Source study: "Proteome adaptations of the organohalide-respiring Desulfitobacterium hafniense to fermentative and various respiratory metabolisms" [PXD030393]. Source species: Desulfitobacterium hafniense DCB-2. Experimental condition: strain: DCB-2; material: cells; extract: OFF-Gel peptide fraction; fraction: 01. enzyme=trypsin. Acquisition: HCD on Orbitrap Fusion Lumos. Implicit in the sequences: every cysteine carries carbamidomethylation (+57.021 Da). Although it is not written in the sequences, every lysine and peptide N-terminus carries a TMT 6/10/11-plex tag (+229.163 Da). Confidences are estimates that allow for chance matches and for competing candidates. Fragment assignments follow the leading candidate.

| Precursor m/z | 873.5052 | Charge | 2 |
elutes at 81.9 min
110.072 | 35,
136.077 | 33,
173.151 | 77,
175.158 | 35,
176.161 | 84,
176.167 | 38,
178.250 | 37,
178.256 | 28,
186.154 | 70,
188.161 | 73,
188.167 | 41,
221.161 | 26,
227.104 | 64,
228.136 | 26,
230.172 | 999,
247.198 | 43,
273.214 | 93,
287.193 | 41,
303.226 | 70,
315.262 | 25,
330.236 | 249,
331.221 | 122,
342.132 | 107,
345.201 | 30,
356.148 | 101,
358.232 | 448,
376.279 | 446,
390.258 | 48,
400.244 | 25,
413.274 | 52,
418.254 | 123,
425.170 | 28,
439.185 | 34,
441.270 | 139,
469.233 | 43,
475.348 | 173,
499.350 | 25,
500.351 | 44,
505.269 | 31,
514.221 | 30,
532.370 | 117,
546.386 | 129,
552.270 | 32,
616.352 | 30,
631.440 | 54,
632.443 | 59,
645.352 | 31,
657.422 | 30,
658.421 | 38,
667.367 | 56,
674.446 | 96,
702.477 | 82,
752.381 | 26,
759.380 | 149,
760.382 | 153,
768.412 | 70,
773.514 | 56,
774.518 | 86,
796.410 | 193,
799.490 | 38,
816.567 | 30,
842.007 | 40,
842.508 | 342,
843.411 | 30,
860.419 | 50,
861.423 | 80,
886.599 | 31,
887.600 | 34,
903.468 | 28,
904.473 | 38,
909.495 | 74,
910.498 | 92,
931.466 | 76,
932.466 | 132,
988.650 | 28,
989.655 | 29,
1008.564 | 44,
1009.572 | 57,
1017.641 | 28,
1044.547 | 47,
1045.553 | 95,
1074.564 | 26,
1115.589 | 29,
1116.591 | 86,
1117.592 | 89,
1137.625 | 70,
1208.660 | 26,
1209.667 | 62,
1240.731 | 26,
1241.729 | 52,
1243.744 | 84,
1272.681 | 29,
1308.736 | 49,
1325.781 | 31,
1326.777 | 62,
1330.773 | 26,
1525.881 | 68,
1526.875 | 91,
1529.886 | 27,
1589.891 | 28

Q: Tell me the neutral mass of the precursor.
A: A neutral mass of 1744.996 Da follows from (m/z − 1.00728) × 2.

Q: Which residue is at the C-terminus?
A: Lysine (K).

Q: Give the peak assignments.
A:
- y1, 376.279
- y2, 475.348
- y3, 546.386
- y4, 674.446
- y5, 773.514
- y6, 886.599
- y9, 1241.729
- b1, 358.232
- b2, 505.269
- y4-NH3, 657.422
- b2-CH4SO, 441.270
- b4-CH4SO, 667.367
- b5-CH4SO, 796.410
- b6-CH4SO, 909.495
- b7-CH4SO, 1008.564
- a1, 330.236
- int. PEE, 356.148
- int. PEEI, 469.233
- cleaved tag, 230.172
- y6 isotope, 887.600

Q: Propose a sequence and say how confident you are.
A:
1) QM[Oxidation]PEEIVQAVK	98%
Probably mixed in: TSPEDTAIAVGVK, 2+, precursor 873.51. Ions: b2 418.254, y3 532.370, y4 631.440, y5 702.477, b5 759.380, b7 931.466, b8 1044.547, b9 1115.589